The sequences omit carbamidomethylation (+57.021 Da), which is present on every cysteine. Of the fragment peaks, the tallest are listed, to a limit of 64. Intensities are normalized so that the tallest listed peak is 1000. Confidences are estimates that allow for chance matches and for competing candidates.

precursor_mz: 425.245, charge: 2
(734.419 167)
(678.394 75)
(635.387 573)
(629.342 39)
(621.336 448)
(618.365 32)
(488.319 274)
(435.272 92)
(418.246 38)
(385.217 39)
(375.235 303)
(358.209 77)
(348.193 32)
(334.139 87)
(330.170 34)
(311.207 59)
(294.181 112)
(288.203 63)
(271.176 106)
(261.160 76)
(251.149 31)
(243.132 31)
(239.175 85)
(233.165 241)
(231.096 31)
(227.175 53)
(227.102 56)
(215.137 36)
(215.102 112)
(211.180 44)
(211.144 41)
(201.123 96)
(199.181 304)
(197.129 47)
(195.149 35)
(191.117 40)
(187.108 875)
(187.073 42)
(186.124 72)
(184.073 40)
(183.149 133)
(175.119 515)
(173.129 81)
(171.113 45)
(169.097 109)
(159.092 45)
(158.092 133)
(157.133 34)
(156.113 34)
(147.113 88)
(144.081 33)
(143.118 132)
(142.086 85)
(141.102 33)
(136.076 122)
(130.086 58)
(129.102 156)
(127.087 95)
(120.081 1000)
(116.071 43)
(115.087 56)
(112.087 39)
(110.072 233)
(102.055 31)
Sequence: DVFISLR
Conf.: 0.98
Close rivals: none found
Mods: none | Formula: C39H64N10O11 | Theoretical neutral mass: 848.4756 Da | Bonds covered: 5 of 6 | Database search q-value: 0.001 | Organism: Neurospora crassa | Measured neutral mass: 848.475 Da | Residues the ladder does not order: D1-V2
Explained peaks: 120.081 imm F; 187.108 a(2)+; 635.387 y(5)+; 175.119 y(1)+; 375.235 y(3)+; 488.319 y(4)+; 233.165 internal-FI-CO; 158.092 y(1)-NH3+; 215.102 b(2)+; 271.176 y(2)-NH3+; 201.123 internal-IS; 173.129 internal-IS-CO; 358.209 y(3)-NH3+; 261.160 internal-FI; 288.203 y(2)+; 112.087 imm R-NH3; 348.193 internal-FIS; 618.365 y(5)-NH3+

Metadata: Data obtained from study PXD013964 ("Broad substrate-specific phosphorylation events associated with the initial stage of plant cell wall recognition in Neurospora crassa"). Organism(s): Neurospora crassa. The sample: strain: FGSC 2489; genotype: wild type; medium: Vogel's salts, pre-grown on 2% sucrose; treatment: glucomannodextrins; dose: 2 mM; time: 2 minute. Proteolytic enzyme: trypsin. Measured on Q Exactive.